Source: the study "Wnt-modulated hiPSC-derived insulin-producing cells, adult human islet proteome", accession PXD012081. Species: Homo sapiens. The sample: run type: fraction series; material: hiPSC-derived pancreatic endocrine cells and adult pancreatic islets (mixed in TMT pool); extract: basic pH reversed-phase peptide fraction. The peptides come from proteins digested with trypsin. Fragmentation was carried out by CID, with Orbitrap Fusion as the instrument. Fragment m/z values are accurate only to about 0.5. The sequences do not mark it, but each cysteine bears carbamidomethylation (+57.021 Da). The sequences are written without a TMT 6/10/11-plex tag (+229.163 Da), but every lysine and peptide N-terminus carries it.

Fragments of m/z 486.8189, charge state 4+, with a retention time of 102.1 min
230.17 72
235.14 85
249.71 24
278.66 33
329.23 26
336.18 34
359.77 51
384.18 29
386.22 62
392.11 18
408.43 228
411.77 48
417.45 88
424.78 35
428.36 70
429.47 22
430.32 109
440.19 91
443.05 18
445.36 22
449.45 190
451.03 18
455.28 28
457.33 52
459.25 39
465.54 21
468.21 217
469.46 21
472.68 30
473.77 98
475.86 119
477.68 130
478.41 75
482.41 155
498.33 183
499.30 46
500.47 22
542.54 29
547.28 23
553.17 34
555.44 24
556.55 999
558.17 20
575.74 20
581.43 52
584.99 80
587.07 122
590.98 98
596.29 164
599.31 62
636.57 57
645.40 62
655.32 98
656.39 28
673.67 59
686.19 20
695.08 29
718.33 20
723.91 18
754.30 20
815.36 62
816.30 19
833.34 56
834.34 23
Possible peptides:
1) VVQVVKPHTPLIR (0.99)
Error: +0.8 ppm; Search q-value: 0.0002; Observed mass: 1943.246 Da; Residues the ladder does not order: V5-K6, P7-H8, P10-I12
Peak assignments:
* 556.55 = b6++
* 408.43 = y7-H2O++
* 449.45 = b8+++
* 498.33 = y4+
* 482.41 = precursor-H2O++++
* 587.07 = y8-H2O++
* 590.98 = b12+++
* 655.32 = b4+
* 417.45 = y7++
* 428.36 = b2+
* 599.31 = y5+
* 645.40 = y9++
* 499.30 = y4+ M+1
* 695.08 = y10++
* 656.39 = b4+ M+1
* 329.23 = b1+
* 429.47 = b2+ M+1